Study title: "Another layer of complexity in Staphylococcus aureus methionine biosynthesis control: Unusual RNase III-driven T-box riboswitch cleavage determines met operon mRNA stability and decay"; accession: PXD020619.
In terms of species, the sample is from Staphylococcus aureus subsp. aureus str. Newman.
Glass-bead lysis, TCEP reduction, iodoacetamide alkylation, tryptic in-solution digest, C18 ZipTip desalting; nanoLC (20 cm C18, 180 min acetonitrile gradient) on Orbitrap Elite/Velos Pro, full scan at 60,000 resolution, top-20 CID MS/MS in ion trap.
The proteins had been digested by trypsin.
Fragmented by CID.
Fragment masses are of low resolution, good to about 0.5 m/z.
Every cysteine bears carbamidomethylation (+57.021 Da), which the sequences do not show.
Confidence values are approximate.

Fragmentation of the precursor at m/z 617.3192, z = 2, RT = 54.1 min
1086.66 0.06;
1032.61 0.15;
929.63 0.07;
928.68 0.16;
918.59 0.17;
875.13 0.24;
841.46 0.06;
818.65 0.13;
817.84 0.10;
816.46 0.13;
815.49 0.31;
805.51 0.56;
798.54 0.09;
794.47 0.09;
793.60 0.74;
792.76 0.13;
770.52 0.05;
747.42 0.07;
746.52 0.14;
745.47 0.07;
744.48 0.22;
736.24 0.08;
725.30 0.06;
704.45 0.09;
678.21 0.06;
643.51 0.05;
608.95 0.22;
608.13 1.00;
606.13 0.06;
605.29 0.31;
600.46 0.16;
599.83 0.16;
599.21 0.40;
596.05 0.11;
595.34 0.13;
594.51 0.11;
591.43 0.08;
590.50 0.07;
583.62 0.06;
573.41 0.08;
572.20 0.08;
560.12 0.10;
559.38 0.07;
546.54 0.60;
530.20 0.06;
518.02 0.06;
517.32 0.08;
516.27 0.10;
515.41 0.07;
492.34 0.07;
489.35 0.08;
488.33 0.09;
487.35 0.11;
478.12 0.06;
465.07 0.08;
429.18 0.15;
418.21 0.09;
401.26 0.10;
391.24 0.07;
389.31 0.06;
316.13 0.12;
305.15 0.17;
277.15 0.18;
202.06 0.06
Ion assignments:
ion	m/z
precursor-H2O++	608.13
y7	805.51
a8	815.49
y5	605.29
y8	918.59
b4	429.18
y9	1032.61
b3	316.13
a4	401.26
y6	704.45
y3	391.24
y4	492.34
b5	530.20
y5 isotope	606.13
b2	202.06
ID: NSNITVLTDEK (0.99)
PTMs: none
Calculated monoisotopic mass: 1232.6248 Da
Backbone bonds with an ion: 7 of 10
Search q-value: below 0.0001
Observed mass: 1232.624 Da
Stretches of unproven order: N1-S2, D9-K11